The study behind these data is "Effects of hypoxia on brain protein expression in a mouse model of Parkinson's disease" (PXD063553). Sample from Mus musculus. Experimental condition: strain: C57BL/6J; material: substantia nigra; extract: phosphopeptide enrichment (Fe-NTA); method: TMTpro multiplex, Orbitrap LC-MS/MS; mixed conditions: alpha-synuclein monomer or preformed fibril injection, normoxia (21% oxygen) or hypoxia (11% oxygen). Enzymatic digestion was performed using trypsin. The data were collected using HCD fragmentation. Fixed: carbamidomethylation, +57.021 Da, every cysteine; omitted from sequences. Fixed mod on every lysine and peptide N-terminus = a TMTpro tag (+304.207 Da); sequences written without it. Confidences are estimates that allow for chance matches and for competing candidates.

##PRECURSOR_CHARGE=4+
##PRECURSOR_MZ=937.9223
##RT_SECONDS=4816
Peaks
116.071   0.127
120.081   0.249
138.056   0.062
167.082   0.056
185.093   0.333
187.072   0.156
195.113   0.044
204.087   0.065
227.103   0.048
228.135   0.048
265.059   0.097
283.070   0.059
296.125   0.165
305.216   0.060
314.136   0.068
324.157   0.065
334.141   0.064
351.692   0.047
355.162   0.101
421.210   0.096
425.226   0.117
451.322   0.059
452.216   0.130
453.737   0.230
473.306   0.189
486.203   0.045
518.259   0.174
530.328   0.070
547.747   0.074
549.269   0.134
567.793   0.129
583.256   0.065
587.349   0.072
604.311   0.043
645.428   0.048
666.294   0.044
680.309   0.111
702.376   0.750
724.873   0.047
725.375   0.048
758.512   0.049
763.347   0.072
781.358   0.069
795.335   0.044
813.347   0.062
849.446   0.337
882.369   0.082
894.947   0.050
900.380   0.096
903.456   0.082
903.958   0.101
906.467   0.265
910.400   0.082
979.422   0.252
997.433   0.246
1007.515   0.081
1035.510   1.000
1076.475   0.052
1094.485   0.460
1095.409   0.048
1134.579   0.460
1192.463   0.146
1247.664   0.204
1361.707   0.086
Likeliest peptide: PAGGDFGEVLNSTANATSTMTTEPPPEQMTES(ph)P
Probability correct: 98%
Modifications: phosphorylation on S32
Elemental formula: C148[13C]7H244N37[15N]2O62PS2
Calculated mass: 3747.6494 Da
Precursor error: +2.9 ppm
Backbone bonds with an ion: 14 of 32
Protein: Tumor protein D52 (Tpd52, Q62393)
Protein's organism: Mus musculus
Assigned peaks: b8 1035.510 | b5 702.376 | y10-98 1094.485 | b9 1134.579 | b6 849.446 | y2-98 185.093 | b7 906.467 | immonium F 120.081 | y9-98 997.433 | b10 1247.664 | b2 473.306 | internal GE 187.072 | y10 1192.463 | internal PPPEQ 549.269 | internal PPEQ 452.216 | y1 116.071 | internal PPPEQM 680.309 | internal PEQ 355.162 | y2-18 265.059 | y8-98 900.380 | internal EPPP 421.210 | b11 1361.707 | a8 1007.515 | b4 587.349 | b3 530.328 | y3-98 314.136 | internal PPEQM 583.256 | internal EPP 324.157 | internal FGE 334.141 | cleaved tag 305.216 | y2 283.070 | internal EP 227.103 | y9 1095.409 | internal LN 228.135 | internal PEQM 486.203 | internal PP 195.113